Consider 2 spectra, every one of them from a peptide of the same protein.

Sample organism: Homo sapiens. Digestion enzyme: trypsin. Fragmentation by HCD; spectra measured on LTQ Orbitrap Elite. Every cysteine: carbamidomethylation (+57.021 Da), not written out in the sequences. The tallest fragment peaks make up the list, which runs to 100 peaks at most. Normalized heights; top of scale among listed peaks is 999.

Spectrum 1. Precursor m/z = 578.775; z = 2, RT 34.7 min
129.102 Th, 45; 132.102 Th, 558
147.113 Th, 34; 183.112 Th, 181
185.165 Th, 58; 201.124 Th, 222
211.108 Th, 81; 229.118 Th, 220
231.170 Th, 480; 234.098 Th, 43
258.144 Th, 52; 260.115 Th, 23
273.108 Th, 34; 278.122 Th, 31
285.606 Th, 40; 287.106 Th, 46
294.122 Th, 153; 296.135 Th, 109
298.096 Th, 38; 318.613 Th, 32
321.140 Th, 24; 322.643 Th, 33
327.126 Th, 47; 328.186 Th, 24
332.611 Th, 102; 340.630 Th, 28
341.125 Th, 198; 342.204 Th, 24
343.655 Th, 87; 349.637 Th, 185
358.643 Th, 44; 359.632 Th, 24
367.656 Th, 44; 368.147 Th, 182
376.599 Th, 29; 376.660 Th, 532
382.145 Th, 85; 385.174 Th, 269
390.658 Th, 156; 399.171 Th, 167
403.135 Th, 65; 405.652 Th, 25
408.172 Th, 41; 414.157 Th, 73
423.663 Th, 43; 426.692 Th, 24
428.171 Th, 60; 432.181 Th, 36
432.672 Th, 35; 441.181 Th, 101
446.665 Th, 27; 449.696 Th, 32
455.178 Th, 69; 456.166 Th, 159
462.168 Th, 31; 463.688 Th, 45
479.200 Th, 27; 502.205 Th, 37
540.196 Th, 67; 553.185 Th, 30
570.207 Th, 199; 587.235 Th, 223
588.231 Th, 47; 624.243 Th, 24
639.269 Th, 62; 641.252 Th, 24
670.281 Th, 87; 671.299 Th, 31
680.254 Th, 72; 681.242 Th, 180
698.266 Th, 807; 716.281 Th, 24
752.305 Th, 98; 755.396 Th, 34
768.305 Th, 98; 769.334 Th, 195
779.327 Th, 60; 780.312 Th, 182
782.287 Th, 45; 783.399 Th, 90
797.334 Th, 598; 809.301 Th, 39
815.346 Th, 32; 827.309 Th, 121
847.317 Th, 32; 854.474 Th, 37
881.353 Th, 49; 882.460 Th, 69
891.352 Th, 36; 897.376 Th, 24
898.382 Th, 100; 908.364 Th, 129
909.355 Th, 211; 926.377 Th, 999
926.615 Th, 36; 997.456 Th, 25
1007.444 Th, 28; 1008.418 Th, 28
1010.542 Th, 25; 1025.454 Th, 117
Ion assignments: 132.10: y1 +I, 231.17: y2 +V, 296.14: b3 +GTH, 456.17: b4 +C, 570.21: b5 +N, 285.61: b5++, 698.27: b6 +Q, 349.64: b6++, 797.33: b7 +V, 399.17: b7++, 926.38: b8 +E, 463.69: b8++, 1025.45: b9 +V, 342.20: y3-H2O, 278.12: b3-H2O, 553.19: b5-NH3, 680.25: b6-H2O, 681.24: b6-NH3, 340.63: b6-H2O++, 341.13: b6-NH3++, 779.33: b7-H2O, 780.31: b7-NH3, 390.66: b7-NH3++, 908.36: b8-H2O, 909.36: b8-NH3, 455.18: b8-NH3++, 1008.42: b9-NH3, 428.17: a4, 769.33: a7, 898.38: a8, 997.46: a9, 201.12: internal VE-CO, 211.11: internal VE-H2O, 229.12: internal VE, 298.10: internal HC, 328.19: internal VEV, 403.14: internal CNQ, 502.21: internal CNQV, 540.20: internal HCNQ
Match: GTHCNQVEVI [99%]

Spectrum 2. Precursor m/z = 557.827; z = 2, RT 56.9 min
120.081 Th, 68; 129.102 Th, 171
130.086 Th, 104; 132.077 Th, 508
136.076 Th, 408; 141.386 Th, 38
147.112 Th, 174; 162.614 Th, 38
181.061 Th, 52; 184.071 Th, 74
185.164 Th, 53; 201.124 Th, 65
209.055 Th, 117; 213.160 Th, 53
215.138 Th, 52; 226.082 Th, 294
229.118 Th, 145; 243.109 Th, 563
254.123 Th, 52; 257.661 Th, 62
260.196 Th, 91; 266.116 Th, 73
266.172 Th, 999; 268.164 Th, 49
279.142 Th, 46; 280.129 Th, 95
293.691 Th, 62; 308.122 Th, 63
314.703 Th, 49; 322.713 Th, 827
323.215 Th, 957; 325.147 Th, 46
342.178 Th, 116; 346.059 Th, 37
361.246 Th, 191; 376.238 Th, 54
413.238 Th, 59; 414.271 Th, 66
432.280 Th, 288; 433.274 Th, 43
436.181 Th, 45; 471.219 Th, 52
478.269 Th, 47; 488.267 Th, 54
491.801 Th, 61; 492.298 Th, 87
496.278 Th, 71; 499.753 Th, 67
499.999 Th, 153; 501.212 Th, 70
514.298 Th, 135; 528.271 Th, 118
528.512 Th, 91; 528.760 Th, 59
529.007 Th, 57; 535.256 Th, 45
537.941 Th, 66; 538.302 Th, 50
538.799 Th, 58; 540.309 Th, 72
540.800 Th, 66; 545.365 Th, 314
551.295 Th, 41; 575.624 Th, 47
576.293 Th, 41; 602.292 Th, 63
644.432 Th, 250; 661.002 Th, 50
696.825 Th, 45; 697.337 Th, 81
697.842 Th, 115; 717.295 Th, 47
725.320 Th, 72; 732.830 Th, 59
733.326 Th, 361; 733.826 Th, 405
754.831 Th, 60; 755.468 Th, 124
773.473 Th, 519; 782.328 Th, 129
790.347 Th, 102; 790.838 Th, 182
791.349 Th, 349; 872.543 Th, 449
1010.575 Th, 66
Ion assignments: 147.11: y1 +K, 260.20: y2 +L, 361.25: y3 +T, 432.28: y4 +A, 545.37: y5 +I, 644.43: y6 +V, 773.47: y7 +E, 872.54: y8 +V, 243.11: b2 +NQ, 342.18: b3 +V, 471.22: b4 +E, 129.10: y1-H2O, 130.09: y1-NH3, 414.27: y4-H2O, 755.47: y7-H2O, 491.80: y9-H2O++, 226.08: b2-NH3, 325.15: b3-NH3, 413.24: internal EVIA
Match: NQVEVIATLK [99%]

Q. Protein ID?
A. Platelet basic protein (PPBP, P02775).

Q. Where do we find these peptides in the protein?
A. GTHCNQVEVI (86-95), NQVEVIATLK (90-99).

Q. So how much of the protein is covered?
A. covered=14; length=128 residues; coverage=11%